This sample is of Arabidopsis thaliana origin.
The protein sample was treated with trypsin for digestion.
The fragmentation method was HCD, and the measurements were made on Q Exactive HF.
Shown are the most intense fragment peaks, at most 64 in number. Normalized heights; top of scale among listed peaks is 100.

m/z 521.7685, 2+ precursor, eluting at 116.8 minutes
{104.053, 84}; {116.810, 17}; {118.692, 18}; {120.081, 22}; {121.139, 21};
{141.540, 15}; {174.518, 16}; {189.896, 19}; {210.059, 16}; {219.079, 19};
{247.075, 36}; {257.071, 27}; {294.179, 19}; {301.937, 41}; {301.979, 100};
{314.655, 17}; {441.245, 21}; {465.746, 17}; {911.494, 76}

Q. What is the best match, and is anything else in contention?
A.
1) MDLLEFFK (prob. 98%)

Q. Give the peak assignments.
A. 104.053 Imm-M | 120.081 Imm-F | 219.079 a2 | 247.075 b2 | 294.179 y2 | 441.245 y3 | 911.494 y7

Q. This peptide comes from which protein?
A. ABC transporter I family member 19 (ABCI19, Q3EDJ0), residues 185 to 192 (shared; other genes: 4).

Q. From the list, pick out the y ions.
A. y2, y3 and y7.

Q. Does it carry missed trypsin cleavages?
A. No.